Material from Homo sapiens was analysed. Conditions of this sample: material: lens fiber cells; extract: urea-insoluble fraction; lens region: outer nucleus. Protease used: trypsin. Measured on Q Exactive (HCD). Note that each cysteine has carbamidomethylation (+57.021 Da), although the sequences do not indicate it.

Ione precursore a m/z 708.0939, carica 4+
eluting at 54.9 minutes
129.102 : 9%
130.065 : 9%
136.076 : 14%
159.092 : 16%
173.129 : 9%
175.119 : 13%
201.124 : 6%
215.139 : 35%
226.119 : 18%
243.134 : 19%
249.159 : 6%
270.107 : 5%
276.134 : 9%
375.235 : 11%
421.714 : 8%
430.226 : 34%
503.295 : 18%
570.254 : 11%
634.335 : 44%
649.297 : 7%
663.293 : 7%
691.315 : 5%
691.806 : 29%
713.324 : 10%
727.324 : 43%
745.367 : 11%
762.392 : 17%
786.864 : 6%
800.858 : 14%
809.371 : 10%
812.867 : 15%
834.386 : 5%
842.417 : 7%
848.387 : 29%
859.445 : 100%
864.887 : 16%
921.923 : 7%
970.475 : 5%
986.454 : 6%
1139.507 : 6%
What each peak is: 159.092 is imm(W), 173.129 is internal-SL-CO, 175.119 is y1, 201.124 is internal-SL, 215.139 is a2, 226.119 is internal-QP, 243.134 is b2, 270.107 is internal-PGD, 276.134 is internal-FQ, 375.235 is y3, 421.714 is y7-NH3(2+), 430.226 is y7(2+), 503.295 is y4, 634.335 is y5, 691.315 is b11(2+), 745.367 is y6-NH3, 762.392 is y6, 812.867 is b13(2+), 842.417 is y7-NH3, 848.387 is b14(2+), 859.445 is y7, 921.923 is b15(2+), 970.475 is y8-NH3
Interpretation: LEPGDFRHWNEWGAFQPQMQSLR
Match probability: 0.99
Alternatives: nothing close
Modified residues: none | Theoretical neutral mass: 2828.3242 Da | Error: +7.9 ppm | Explained intensity: 68% | Bonds covered: 11 of 22 | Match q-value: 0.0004 | Precursor neutral mass: 2828.346 Da | Order taken from the database: L1-E2, P3-E11, W12-G13, S21-L22